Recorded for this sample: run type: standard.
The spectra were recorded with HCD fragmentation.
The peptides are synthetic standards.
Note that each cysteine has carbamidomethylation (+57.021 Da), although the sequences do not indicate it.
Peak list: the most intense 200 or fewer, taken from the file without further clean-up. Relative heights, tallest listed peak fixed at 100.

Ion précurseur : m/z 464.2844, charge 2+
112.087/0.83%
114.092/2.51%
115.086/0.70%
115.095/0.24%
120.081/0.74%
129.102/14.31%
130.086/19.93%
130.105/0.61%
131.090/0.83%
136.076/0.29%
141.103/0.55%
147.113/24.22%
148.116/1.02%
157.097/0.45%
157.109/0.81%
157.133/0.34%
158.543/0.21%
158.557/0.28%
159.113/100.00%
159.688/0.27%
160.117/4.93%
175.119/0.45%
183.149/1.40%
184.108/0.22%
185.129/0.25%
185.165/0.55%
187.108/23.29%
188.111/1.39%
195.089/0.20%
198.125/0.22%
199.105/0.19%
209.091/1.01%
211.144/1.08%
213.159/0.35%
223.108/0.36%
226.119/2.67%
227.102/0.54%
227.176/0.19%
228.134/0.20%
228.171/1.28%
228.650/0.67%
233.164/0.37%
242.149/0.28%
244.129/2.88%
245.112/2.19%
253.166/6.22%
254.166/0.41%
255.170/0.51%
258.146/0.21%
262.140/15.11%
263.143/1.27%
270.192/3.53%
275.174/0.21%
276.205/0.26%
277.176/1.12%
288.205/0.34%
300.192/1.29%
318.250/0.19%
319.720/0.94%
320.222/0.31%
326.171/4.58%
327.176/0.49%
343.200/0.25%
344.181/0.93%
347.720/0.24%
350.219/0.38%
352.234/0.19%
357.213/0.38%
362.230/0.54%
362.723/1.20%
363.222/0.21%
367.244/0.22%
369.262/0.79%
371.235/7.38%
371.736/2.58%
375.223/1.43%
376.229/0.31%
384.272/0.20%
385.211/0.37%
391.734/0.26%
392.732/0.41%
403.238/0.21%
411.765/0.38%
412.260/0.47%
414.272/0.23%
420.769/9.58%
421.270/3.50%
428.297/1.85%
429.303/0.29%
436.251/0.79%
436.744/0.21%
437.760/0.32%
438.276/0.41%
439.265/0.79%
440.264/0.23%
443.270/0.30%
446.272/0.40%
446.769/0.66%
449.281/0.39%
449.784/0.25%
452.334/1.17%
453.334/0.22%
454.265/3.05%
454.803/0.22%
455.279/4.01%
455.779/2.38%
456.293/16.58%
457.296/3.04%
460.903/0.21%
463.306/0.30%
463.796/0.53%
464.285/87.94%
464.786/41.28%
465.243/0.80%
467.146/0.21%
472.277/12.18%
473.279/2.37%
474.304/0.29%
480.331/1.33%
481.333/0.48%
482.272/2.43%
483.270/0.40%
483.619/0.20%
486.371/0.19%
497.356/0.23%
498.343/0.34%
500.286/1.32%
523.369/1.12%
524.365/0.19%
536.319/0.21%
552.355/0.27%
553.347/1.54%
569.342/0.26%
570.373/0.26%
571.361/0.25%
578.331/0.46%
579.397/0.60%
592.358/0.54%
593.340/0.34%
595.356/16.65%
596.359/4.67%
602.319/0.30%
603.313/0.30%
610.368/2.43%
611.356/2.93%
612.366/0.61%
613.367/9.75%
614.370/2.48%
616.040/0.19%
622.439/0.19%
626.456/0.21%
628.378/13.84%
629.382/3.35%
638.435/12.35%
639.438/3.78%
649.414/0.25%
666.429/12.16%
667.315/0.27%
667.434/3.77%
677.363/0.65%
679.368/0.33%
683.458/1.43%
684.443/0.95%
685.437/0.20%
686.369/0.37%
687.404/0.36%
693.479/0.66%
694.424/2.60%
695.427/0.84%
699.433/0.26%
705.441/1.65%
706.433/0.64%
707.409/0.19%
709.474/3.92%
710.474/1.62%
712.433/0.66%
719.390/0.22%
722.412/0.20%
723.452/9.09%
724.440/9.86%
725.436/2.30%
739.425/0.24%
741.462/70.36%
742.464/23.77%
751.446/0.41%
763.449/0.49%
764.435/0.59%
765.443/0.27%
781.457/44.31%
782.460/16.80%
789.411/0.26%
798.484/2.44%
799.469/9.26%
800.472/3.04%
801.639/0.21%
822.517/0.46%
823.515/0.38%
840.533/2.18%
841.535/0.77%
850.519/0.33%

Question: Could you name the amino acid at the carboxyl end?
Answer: Lysine, symbol K.

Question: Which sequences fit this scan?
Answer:
#1 SVLRPLDK [firm]

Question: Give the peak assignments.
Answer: 159.11 (a2); 464.29 (parent++); 741.46 (y6); 781.46 (b7); 464.79 (parent++ M+1); 147.11 (y1); 742.46 (y6 M+1); 187.11 (b2); 130.09 (y1-NH3); 782.46 (b7 M+1); 456.29 (b4); 262.14 (y2); 129.10 (y1-H2O); 628.38 (y5); 638.44 (a6); 472.28 (y4); 666.43 (b6); 724.44 (y6-NH3); 420.77 (y7++); 723.45 (y6-H2O); 371.24 (y6++); 160.12 (a2 M+1); 326.17 (internal-PLD); 455.28 (parent-H2O++); 639.44 (a6 M+1); 667.43 (b6 M+1); 270.19 (internal-LR); 421.27 (y7++ M+1); 629.38 (y5 M+1); 454.27 (y4-H2O); 457.30 (b4 M+1); 611.36 (y5-NH3); 244.13 (y2-H2O); 371.74 (y6++ M+1); 610.37 (y5-H2O); 482.27 (internal-RPLD); 455.78 (parent-H2O++ M+1); 473.28 (y4 M+1); 245.11 (y2-NH3); 840.53 (y7); 428.30 (a4); 553.35 (b5); 375.22 (y3); 183.15 (internal-PL-CO); 188.11 (b2 M+1); 480.33 (internal-LRPL); 300.19 (b3); 263.14 (y2 M+1); 362.72 (y6-NH3++); 277.18 (b5++); 211.14 (internal-PL); 148.12 (y1 M+1); 112.09 (immonium R-NH3); 131.09 (y1-NH3 M+1); 439.27 (b4-NH3); 369.26 (internal-VLR); 841.54 (y7 M+1); 228.65 (b4++); 130.11 (y1-H2O M+1); 764.44 (b7-NH3); 185.17 (internal-VL-CO); 362.23 (y6-H2O++); 763.45 (b7-H2O); 327.18 (internal-PLD M+1); 481.33 (internal-LRPL M+1); 412.26 (y7-NH3++); 822.52 (y7-H2O); 411.77 (y7-H2O++); 823.52 (y7-H2O M+1); 357.21 (y3-H2O); 213.16 (internal-VL); 376.23 (y3 M+1); 429.30 (a4 M+1); 765.44 (b7-NH3 M+1); 440.26 (b4-NH3 M+1); 367.24 (internal-LRP); 363.22 (y6-NH3++ M+1); 536.32 (b5-NH3)